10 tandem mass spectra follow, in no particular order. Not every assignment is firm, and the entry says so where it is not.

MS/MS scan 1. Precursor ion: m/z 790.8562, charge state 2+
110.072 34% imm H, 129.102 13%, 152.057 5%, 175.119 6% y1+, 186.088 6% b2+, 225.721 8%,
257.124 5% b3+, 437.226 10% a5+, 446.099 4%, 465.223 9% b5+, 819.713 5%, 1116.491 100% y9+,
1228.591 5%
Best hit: (cam)-GAAAHPDSEEQQQR (possible)

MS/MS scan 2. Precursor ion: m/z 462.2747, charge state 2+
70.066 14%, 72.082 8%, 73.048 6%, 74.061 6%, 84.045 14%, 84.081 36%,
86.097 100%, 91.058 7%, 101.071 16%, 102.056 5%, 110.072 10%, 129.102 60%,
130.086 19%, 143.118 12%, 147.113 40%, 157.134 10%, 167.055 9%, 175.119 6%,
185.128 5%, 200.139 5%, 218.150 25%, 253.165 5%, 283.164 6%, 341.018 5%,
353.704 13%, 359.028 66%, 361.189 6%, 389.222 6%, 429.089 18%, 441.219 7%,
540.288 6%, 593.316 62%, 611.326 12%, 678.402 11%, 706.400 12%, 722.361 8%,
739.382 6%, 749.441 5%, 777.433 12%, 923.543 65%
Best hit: not identified

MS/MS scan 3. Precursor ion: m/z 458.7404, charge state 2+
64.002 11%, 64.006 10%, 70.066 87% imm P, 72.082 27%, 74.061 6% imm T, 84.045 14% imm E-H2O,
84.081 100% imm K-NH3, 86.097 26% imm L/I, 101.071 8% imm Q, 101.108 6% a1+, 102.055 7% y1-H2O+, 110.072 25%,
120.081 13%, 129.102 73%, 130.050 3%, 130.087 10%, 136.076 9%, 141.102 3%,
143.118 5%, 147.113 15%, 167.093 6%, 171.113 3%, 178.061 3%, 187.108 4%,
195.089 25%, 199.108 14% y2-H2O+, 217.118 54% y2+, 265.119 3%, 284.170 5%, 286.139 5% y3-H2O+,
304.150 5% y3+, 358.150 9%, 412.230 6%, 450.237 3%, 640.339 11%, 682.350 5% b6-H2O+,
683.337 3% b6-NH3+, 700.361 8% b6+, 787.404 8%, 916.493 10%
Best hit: KLNEQSPT (possible)

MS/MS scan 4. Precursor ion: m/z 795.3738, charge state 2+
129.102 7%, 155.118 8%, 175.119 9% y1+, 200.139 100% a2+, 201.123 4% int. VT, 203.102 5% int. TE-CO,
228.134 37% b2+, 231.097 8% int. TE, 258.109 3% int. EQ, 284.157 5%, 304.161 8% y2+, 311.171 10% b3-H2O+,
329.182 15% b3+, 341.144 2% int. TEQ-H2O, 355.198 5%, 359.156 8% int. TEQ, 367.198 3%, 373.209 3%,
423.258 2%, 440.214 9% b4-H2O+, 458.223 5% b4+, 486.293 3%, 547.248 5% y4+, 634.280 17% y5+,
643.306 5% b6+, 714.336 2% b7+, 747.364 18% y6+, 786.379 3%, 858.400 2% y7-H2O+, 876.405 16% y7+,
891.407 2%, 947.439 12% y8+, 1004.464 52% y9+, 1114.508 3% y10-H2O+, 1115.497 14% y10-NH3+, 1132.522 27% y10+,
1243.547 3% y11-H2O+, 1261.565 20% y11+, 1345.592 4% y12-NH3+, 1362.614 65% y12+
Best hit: (cam)-AVTEQGAELSNEER (likely)

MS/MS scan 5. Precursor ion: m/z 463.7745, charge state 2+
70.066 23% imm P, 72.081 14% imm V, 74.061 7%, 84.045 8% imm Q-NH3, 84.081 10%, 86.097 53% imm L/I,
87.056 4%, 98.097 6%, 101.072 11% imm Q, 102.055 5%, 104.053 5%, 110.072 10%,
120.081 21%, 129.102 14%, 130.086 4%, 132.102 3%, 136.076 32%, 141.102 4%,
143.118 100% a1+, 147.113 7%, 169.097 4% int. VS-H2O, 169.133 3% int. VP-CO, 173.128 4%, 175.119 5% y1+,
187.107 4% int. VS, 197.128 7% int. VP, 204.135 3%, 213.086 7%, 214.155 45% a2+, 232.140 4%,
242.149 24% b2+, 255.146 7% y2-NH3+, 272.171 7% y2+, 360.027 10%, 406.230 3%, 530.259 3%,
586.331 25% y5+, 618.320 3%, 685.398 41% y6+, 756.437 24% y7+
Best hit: (cam)-LAVSQVPR (probable)
PTMs: carbamidomethylation on the N-terminus
Protein's organism: Mus musculus

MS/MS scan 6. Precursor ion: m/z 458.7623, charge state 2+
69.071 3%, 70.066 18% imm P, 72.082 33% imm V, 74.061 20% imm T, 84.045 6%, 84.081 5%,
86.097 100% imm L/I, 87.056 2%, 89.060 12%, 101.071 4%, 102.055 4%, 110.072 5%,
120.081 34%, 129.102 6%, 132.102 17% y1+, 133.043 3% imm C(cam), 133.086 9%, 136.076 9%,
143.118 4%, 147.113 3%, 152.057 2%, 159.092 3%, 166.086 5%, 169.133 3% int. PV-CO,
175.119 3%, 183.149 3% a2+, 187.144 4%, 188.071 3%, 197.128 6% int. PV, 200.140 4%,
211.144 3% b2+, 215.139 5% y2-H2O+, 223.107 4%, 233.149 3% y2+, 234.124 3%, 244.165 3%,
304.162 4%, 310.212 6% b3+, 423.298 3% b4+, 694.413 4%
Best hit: LPVLTC(cam)TL (likely)

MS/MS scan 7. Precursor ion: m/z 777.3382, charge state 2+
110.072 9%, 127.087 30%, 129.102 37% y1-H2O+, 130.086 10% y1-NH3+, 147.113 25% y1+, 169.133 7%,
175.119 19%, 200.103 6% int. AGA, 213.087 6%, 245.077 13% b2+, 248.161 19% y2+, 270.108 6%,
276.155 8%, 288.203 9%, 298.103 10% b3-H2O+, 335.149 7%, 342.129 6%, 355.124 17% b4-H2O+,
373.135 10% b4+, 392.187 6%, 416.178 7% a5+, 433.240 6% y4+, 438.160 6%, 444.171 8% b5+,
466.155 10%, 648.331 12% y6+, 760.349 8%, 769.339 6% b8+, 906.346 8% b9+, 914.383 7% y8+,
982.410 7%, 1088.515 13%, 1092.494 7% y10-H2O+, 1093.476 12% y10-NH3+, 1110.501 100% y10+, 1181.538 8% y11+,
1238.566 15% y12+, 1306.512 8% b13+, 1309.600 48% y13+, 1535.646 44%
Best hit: EDAGAPVEDSQGQTK + a sodium ion in place of a proton (+21.982 Da) (site open) (probable)
Protein's organism: Mus musculus

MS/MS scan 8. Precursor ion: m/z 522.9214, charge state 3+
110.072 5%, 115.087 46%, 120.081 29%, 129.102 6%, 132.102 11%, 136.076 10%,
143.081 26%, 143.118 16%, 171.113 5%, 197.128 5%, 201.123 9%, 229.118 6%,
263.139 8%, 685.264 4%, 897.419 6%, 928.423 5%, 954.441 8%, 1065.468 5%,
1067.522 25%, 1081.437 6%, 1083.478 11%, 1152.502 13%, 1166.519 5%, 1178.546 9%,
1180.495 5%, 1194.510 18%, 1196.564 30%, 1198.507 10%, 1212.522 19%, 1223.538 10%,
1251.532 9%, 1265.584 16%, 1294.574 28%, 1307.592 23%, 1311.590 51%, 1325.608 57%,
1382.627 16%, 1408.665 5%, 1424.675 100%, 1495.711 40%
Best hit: no reliable match

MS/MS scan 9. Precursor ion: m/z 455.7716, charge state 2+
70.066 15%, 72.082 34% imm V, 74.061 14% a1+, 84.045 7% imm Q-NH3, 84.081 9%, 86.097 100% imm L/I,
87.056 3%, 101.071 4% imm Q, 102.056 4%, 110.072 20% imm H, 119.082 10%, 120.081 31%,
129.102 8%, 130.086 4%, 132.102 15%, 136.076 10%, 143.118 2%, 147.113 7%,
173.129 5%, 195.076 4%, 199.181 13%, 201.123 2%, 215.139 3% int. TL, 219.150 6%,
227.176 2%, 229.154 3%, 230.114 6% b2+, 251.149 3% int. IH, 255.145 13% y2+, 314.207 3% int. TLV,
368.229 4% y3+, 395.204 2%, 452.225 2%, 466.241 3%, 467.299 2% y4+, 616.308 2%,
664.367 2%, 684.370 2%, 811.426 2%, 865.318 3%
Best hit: TQTLVIHV (possible)

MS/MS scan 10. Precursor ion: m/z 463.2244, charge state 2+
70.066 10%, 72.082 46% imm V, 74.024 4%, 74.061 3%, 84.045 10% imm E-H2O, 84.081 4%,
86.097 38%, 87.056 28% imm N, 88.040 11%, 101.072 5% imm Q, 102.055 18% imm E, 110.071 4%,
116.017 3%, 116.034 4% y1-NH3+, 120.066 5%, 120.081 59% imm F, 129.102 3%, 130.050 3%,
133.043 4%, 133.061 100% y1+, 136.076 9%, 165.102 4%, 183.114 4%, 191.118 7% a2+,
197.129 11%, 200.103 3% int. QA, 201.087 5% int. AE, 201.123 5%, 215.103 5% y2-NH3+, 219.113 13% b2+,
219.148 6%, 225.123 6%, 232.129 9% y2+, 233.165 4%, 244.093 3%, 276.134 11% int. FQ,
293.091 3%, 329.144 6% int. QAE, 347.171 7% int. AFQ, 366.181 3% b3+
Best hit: FAFQAEVN (probable)
PTMs: none
Protein's organism: Mus musculus

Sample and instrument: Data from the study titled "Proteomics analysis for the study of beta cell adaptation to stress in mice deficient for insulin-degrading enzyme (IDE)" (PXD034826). Sample species: Mus musculus. The study asks how deficiency of insulin-degrading enzyme (IDE) affects protein homeostasis and the unfolded protein response in pancreatic beta cells. Islets from three IDE knockout and three wild-type non-obese diabetic (NOD) mice were compared by label-free proteomics, each sample injected three times. The peptides come from proteins digested with trypsin. Spectrometer: timsTOF. Charge deconvolution was applied to those fragments whose charge was readable.